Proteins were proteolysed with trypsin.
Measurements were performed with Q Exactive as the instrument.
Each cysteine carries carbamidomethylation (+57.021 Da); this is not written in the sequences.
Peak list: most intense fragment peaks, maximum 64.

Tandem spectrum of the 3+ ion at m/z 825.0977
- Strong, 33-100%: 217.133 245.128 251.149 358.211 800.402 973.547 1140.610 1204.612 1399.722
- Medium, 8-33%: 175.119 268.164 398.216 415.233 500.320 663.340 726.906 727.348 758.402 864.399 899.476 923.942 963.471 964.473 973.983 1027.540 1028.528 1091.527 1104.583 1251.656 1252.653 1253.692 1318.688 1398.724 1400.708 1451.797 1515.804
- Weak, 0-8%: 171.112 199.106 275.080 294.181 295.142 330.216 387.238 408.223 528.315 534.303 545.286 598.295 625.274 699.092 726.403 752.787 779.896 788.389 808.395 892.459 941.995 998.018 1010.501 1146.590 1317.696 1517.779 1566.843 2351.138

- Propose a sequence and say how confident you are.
  GLPFIVGCNPTILQVHEM[+15.9949]YIR
Reliability: 0.99

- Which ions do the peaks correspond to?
  171.112 b2; 175.119 y1; 268.164 b3; 358.211 internal-LPF; 387.238 a4; 415.233 b4; 500.320 a5; 528.315 b5; 534.303 y4-CH4SO; 598.295 y4; 663.340 y5-CH4SO; 726.403 y12-CH4SO^2+; 727.348 y5; 758.402 y12^2+; 800.402 y6-CH4SO; 864.399 y6; 899.476 y7-CH4SO; 923.942 y15^2+; 963.471 y7; 964.473 y16-H2O^2+; 1091.527 y8; 1140.610 y9-CH4SO; 1204.612 y9; 1251.656 b12-H2O; 1252.653 b12-NH3; 1253.692 y10-CH4SO; 1317.696 y10; 1451.797 y12-CH4SO; 1515.804 y12